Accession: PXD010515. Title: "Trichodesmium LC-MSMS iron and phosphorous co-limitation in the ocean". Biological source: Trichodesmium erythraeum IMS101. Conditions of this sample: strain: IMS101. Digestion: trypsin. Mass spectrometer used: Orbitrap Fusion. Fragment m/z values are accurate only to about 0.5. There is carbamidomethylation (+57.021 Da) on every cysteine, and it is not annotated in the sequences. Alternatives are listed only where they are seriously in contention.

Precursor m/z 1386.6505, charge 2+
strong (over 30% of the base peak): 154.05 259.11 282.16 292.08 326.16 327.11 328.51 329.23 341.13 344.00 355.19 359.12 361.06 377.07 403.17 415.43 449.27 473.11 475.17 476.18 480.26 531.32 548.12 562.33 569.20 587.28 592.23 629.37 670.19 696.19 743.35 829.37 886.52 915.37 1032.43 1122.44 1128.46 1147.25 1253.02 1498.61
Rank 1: YQSQLEETMATLEESLSQLDSNQK, probability 60%
Measured neutral mass: 2771.286 Da
Assignments: {"y4": 476.18, "y9": 1032.43, "b2": 292.08, "b3-18": 361.06}